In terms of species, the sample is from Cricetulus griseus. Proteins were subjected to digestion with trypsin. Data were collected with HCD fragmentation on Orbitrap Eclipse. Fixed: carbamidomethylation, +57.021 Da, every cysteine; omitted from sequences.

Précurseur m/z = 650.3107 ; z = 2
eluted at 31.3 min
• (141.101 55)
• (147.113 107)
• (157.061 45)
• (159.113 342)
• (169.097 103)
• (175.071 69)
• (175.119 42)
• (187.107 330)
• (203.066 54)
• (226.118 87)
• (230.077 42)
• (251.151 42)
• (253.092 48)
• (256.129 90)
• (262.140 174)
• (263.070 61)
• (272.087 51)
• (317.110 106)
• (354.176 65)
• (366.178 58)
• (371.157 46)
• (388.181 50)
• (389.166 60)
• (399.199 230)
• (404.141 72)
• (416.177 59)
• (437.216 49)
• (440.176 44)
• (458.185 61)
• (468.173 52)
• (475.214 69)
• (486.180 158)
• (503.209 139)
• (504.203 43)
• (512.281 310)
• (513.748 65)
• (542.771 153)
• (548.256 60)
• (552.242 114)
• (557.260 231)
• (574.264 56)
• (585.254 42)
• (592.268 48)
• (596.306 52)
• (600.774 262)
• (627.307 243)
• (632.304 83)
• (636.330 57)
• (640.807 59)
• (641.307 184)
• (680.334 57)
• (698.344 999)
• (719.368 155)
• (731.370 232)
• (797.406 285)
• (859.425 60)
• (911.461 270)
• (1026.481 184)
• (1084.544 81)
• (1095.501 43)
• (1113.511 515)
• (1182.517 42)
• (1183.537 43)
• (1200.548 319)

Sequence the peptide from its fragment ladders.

Precursor m/z 650.3107, charge 2+, neutral mass 1298.607 Da.

Take water plus a proton (19.018) as the start and read the y series from the C-terminus:
y1 147.113: +128.095 = K
y2 262.140: +115.027 = D
y3 399.199: +137.059 = H
y4 512.281: +113.082 = L/I
y5 627.307: +115.026 = D
y6 698.344: +71.037 = A
y7 797.406: +99.062 = V
y8 911.461: +114.055 = N
y9 1026.481: +115.020 = D
y10 1113.511: +87.030 = S
y11 1200.548: +87.037 = S
Last y -> MH+ (whole peptide): 99.07 = V

b ions read from the N-terminal end; the starting point is a proton (1.007):
b2 187.107: +186.100 = tentatively S + V, order unknown
b4 389.166: +202.059 = tentatively A + M, or D + S, order unknown
b5 503.209: +114.043 = N

matched_peptide = VSSDNVADLHDK; calculated_mass = 1298.610 Da. Note that the steps do not separate L from I.

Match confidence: very high
Assignments: 147.113 [y1+]; 262.140 [y2+]; 399.199 [y3+]; 512.281 [y4+]; 627.307 [y5+]; 698.344 [y6+]; 797.406 [y7+]; 911.461 [y8+]; 1026.481 [y9+]; 513.748 [y9++]; 1113.511 [y10+]; 557.260 [y10++]; 1200.548 [y11+]; 600.774 [y11++]; 187.107 [b2+]; 389.166 [b4+]; 503.209 [b5+]; 680.334 [y6-H2O+]; 1095.501 [y10-H2O+]; 548.256 [y10-H2O++]; 592.268 [y11-NH3++]; 169.097 [b2-H2O+]; 256.129 [b3-H2O+]; 371.157 [b4-H2O+]; 486.180 [b5-NH3+]; 585.254 [b6-NH3+]; 159.113 [a2+]; 475.214 [a5+]; 641.307 [precursor-H2O++]; 157.061 [SS-H2O internal]; 175.071 [SS internal]; 203.066 [SD internal]; 230.077 [DN internal]; 251.151 [LH internal]; 253.092 [HD internal]; 317.110 [SDN internal]; 366.178 [DLH internal]; 404.141 [SSDN internal]; 416.177 [SDNV internal]; 437.216 [ADLH internal]